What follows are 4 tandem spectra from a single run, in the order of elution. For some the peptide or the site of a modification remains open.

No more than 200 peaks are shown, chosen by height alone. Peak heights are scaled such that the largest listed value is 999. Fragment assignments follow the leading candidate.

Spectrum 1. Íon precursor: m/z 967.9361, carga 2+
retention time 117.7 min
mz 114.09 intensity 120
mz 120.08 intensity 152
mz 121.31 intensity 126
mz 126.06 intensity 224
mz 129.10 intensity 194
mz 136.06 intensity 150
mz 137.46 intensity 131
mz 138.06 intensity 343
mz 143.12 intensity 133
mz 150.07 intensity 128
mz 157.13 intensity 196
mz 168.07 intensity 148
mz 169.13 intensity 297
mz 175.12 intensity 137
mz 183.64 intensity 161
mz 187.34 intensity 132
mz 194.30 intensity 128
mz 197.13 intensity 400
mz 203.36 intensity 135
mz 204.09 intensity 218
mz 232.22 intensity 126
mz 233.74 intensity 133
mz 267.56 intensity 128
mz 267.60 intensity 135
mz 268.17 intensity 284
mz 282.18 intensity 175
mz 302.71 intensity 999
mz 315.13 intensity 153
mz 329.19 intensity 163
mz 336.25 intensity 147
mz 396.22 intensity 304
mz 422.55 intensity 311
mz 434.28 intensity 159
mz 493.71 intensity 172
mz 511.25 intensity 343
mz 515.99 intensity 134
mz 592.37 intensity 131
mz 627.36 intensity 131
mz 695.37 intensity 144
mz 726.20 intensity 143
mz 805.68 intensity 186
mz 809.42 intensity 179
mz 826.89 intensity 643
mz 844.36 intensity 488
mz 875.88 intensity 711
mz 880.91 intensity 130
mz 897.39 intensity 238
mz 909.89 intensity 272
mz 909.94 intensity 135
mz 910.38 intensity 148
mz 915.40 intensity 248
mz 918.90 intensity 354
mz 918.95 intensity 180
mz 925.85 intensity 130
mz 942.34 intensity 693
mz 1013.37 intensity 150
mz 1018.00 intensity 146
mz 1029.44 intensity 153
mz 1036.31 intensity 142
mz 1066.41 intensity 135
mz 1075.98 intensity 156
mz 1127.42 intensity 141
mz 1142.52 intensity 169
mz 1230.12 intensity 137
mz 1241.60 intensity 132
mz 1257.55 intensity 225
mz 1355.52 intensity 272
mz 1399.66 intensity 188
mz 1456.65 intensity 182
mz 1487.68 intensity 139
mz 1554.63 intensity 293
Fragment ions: 175.12 y1; 942.34 y7; 1013.37 y8; 1127.42 y9; 1355.52 y11; 1554.63 y13; 875.88 y15++; 282.18 b3; 695.37 b7; 844.36 y7-H3PO4; 915.40 y8-H3PO4; 1029.44 y9-H3PO4; 1142.52 y10-H3PO4; 1257.55 y11-H3PO4; 1456.65 y13-H3PO4; 826.89 y15-H3PO4++; 157.13 a2; 918.95 prec-H3PO4++; 268.17 internal-PVA; 315.13 internal-AQD; 396.22 internal-PVAQ; 511.25 internal-PVAQD
Candidate: AIPVAQDLNAPSDWDS(+79.97)R
Posterior probability: 65%
Not ruled out: AIPVAQDLNAPS(+79.97)DWDSR (30%)

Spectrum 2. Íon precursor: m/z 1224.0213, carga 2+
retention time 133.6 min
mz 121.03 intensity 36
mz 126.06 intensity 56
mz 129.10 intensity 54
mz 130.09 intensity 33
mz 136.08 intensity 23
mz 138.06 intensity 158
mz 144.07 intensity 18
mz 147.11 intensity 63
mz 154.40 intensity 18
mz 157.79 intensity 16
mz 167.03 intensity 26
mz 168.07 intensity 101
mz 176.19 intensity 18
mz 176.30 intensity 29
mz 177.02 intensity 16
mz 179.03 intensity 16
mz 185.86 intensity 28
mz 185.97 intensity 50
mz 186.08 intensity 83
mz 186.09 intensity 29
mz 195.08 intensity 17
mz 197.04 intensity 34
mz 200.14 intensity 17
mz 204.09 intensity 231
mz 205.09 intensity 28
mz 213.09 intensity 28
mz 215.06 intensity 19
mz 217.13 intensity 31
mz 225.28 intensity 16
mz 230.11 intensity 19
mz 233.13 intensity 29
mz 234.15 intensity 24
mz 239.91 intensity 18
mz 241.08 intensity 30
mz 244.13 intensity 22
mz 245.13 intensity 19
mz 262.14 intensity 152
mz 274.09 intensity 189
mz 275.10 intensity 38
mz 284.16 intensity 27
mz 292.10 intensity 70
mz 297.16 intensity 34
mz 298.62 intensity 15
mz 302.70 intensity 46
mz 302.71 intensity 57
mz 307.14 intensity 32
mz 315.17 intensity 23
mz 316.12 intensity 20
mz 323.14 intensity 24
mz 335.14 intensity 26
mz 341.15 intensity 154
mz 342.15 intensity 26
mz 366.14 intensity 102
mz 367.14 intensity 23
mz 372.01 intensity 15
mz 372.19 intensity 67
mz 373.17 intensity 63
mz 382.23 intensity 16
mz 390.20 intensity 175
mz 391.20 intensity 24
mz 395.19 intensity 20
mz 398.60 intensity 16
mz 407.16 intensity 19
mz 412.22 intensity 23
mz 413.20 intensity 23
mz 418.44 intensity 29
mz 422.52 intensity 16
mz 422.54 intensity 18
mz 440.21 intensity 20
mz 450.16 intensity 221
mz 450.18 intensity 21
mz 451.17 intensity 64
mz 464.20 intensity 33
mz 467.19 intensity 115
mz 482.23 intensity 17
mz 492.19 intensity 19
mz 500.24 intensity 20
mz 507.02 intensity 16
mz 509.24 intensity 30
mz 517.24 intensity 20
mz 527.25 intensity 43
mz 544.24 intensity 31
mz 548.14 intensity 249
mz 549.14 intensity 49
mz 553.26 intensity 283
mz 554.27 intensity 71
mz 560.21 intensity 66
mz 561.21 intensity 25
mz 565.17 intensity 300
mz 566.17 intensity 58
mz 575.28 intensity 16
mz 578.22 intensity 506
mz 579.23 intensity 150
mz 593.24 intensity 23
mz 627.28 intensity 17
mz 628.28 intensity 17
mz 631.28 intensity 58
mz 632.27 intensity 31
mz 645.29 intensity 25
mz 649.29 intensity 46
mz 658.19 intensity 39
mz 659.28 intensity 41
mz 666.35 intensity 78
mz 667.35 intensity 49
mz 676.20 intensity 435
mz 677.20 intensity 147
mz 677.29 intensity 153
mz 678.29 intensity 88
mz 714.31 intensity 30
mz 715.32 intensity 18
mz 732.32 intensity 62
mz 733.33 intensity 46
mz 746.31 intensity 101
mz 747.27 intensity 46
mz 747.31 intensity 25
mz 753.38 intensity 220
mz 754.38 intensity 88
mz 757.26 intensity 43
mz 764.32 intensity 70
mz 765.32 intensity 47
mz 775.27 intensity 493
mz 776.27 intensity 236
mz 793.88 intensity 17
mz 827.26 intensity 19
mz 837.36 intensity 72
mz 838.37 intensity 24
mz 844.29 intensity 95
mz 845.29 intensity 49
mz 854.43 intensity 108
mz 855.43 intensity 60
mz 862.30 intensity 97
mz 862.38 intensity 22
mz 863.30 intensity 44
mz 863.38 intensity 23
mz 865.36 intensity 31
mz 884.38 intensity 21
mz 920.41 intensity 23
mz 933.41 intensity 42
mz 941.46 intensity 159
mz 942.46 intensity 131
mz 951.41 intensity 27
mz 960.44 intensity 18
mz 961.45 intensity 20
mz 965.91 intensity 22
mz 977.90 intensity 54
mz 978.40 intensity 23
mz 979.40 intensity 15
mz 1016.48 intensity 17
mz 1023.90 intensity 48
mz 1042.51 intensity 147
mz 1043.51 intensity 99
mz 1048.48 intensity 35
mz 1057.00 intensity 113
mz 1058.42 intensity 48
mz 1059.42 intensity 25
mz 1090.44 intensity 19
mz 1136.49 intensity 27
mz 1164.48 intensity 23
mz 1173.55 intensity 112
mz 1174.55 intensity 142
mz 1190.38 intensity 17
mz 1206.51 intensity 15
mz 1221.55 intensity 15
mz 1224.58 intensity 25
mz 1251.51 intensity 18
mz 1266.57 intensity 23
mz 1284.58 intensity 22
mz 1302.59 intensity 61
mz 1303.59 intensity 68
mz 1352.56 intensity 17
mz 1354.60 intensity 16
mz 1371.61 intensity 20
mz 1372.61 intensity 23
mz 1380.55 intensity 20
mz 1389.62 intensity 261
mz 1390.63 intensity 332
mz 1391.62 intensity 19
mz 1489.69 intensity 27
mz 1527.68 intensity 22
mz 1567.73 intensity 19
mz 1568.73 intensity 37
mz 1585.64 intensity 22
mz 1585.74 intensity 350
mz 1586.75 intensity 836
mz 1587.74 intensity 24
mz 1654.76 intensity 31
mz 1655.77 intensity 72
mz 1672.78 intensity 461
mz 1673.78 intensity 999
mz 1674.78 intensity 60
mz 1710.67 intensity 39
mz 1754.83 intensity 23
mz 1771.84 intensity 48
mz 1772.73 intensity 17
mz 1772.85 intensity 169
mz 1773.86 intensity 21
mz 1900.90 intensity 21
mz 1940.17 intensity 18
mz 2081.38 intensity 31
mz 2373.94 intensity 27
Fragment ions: 147.11 y1; 262.14 y2; 390.20 y3; 553.26 y4; 666.35 y5; 753.38 y6; 854.43 y7; 941.46 y8; 1042.51 y9; 1173.55 y10; 1302.59 y11; 1389.62 y12; 1585.74 y14; 1672.78 y15; 1771.84 y16; 548.14 b5; 676.20 b6; 775.27 b7; 862.30 b8; 1058.42 b10; 129.10 y1-H2O; 130.09 y1-NH3; 244.13 y2-H2O; 372.19 y3-H2O; 373.17 y3-NH3; 1284.58 y11-H2O; 1371.61 y12-H2O; 1567.73 y14-H2O; 1654.76 y15-H2O; 1754.83 y16-NH3; 335.14 b4-H3PO4; 450.16 b5-H3PO4; 578.22 b6-H3PO4; 658.19 b6-H2O; 677.29 b7-H3PO4; 757.26 b7-H2O; 764.32 b8-H3PO4; 844.29 b8-H2O; 960.44 b10-H3PO4; 747.27 a7; 213.09 internal-PD; 284.16 internal-VSP; 297.16 internal-QVS-H2O; 315.17 internal-QVS; 341.15 internal-PDQ; 407.16 internal-YQD; 412.22 internal-QVSP; 413.20 internal-PVSE; 440.21 internal-PDQV; 527.25 internal-PDQVS; 544.24 internal-PVSEM; 645.29 internal-PVSEMT; 136.08 Imm-Y; 342.15 internal-PDQ 13C; 391.20 y3 13C; 451.17 b5-H3PO4 13C; 549.14 b5 13C; 554.27 y4 13C; 579.23 b6-H3PO4 13C; 667.35 y5 13C; 677.20 b6 13C; 678.29 b7-H3PO4 13C; 754.38 y6 13C; 765.32 b8-H3PO4 13C; 776.27 b7 13C; 845.29 b8-H2O 13C; 855.43 y7 13C; 863.30 b8 13C; 942.46 y8 13C; 961.45 b10-H3PO4 13C; 1043.51 y9 13C; 1059.42 b10 13C; 1174.55 y10 13C; 1303.59 y11 13C; 1372.61 y12-H2O 13C; 1390.63 y12 13C
Candidate: (-17.03)-QGS(+79.97)PDQVSPVSEMTSTSLYQDK
Posterior probability: 99%

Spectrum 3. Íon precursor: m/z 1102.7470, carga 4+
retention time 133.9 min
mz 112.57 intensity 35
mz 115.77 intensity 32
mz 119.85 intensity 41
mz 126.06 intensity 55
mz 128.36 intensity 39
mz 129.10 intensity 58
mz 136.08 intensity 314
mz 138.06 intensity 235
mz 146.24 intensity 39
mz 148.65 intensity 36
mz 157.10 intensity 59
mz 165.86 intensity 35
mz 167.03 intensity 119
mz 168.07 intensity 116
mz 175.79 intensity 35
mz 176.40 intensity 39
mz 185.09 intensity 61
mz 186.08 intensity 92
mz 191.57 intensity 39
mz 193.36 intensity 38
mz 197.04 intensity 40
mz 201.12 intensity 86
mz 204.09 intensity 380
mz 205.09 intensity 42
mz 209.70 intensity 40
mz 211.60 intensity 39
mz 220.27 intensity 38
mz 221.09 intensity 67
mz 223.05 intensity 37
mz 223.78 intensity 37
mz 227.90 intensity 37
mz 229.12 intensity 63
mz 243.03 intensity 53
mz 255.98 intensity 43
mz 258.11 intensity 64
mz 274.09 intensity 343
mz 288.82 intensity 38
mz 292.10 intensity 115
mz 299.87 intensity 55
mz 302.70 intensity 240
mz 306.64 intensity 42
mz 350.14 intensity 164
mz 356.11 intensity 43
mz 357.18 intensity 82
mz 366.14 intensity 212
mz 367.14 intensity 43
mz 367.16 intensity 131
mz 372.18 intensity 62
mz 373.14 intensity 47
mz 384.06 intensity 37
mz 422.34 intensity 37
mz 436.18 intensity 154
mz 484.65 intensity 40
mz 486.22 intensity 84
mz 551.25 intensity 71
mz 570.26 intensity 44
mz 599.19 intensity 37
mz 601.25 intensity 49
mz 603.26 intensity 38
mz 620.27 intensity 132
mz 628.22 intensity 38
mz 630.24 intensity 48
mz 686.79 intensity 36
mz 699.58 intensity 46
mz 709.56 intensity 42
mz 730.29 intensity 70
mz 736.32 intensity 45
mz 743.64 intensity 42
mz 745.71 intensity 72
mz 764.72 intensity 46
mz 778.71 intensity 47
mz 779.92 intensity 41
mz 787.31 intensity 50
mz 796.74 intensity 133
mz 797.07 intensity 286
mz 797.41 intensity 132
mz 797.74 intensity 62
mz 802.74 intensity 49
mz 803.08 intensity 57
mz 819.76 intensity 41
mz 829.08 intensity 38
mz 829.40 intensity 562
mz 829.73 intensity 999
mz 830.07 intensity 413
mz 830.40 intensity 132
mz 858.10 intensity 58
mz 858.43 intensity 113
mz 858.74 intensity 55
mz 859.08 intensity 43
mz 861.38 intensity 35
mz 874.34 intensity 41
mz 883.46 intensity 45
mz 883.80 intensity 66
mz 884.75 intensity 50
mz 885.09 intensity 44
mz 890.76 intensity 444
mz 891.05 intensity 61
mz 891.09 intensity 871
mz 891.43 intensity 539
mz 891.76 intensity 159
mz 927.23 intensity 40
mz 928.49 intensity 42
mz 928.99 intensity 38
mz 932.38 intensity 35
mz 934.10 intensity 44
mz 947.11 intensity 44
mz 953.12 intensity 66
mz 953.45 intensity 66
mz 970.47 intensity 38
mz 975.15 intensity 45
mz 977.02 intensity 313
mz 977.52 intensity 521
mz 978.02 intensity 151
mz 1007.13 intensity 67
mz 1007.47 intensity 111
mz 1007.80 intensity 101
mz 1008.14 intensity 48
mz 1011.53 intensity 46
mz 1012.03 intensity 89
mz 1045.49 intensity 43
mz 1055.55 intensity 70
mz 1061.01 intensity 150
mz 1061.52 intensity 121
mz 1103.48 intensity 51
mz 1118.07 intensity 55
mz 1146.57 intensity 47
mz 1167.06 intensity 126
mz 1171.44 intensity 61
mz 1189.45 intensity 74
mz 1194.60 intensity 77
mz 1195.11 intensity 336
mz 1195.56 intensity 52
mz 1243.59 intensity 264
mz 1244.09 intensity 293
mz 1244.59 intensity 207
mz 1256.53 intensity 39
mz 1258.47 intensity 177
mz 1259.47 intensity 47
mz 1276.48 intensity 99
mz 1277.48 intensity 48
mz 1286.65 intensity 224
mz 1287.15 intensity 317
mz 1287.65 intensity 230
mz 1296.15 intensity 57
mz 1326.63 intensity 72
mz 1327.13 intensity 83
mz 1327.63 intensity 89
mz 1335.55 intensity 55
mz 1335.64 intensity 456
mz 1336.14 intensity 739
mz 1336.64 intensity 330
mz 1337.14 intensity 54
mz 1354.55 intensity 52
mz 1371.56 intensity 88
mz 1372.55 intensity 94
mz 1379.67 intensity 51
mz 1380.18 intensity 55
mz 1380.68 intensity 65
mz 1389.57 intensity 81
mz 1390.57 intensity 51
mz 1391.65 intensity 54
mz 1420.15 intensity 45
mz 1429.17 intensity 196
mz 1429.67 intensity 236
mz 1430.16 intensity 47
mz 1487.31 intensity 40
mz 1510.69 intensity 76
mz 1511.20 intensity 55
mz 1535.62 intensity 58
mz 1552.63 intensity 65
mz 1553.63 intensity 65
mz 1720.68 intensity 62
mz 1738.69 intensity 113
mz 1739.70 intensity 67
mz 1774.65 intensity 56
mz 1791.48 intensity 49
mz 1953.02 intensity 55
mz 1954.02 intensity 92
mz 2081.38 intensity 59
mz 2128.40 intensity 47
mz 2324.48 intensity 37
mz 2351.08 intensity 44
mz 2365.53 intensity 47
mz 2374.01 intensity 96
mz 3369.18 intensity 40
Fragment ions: 1055.55 y9; 779.92 y13++; 928.49 y16++; 1953.02 y17; 977.02 y17++; 1243.59 y22++; 829.40 y22+++; 1335.64 y24++; 890.76 y24+++; 1007.13 y27+++; 229.12 b2; 357.18 b3; 486.22 b4; 601.25 b5; 730.29 b6; 787.31 b7; 874.34 b8; 1189.45 b11; 1276.48 b12; 1389.57 b13; 1552.63 b14; 1738.69 b16; 129.10 y1-H2O; 1011.53 y18-H3PO4++; 1194.60 y22-H3PO4++; 1286.65 y24-H3PO4++; 1326.63 y24-H2O++; 1391.65 y25-NH3++; 1379.67 y26-H3PO4++; 1420.15 y26-NH3++; 1171.44 b11-H2O; 1258.47 b12-H2O; 1371.56 b13-H2O; 1720.68 b16-H2O; 201.12 a2; 350.14 internal-YGE; 367.16 internal-PGPD; 373.14 internal-QED; 551.25 internal-PSPGPD; 136.08 Imm-Y; 829.73 y22+++ 13C; 830.07 y22+++ 13C2; 830.40 y22+++ 13C3; 891.09 y24+++ 13C; 891.43 y24+++ 13C2; 891.76 y24+++ 13C3; 928.99 y16++ 13C; 977.52 y17++ 13C; 978.02 y17++ 13C2; 1007.47 y27+++ 13C; 1007.80 y27+++ 13C2; 1008.14 y27+++ 13C3; 1012.03 y18-H3PO4++ 13C; 1244.09 y22++ 13C; 1244.59 y22++ 13C2; 1259.47 b12-H2O 13C; 1277.48 b12 13C; 1287.15 y24-H3PO4++ 13C; 1287.65 y24-H3PO4++ 13C2; 1327.13 y24-H2O++ 13C; 1327.63 y24-H2O++ 13C2; 1336.14 y24++ 13C; 1336.64 y24++ 13C2; 1337.14 y24++ 13C3; 1372.55 b13-H2O 13C; 1380.18 y26-H3PO4++ 13C; 1380.68 y26-H3PO4++ 13C2; 1390.57 b13 13C; 1553.63 b14 13C; 1739.70 b16 13C; 1954.02 y17 13C
Candidate: DLQEDEGSEDASLYGEPSPGPDS(+79.97)PPAELAYRPPLWEQSAK
Posterior probability: 90%

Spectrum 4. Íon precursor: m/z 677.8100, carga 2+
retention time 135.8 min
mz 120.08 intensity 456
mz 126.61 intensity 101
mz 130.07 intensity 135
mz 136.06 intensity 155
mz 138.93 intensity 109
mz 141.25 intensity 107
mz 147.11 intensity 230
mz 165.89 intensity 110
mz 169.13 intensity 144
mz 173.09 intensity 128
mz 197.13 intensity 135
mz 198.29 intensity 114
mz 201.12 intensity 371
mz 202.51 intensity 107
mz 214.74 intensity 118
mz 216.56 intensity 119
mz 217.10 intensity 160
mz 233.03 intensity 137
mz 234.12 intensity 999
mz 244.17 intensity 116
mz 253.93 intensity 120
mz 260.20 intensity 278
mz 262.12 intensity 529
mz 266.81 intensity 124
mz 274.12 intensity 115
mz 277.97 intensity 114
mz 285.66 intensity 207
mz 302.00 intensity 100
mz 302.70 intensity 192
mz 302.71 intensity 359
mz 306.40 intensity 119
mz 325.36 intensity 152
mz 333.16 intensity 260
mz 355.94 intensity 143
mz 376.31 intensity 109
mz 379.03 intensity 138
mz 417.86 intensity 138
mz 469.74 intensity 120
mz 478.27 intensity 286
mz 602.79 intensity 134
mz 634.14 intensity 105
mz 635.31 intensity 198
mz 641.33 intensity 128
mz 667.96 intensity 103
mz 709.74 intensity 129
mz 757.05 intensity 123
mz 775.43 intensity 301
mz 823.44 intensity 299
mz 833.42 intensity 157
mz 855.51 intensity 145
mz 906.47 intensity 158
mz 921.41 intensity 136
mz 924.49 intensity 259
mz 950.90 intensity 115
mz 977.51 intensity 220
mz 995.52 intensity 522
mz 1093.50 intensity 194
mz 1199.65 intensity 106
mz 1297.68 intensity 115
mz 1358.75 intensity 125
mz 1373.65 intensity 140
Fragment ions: 147.11 y1; 260.20 y2; 478.27 y4; 641.33 y5; 921.41 y7; 1093.50 y9; 262.12 b2; 333.16 b3; 823.44 y7-H3PO4; 924.49 y8-H3PO4; 995.52 y9-H3PO4; 234.12 a2; 120.08 Imm-F
Candidate: NFATS(+79.97)LYSMIK
Posterior probability: 99%

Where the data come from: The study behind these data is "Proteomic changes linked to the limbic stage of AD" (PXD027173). organism=Homo sapiens. Sample conditions: material: brain tissue, hippocampal formation; clinical group: Alzheimer's disease (Braak stage III-IV); extract: Fe(III)-IMAC phosphopeptide enrichment. Protein digestion was performed with trypsin. Instrument: Q Exactive HF, HCD.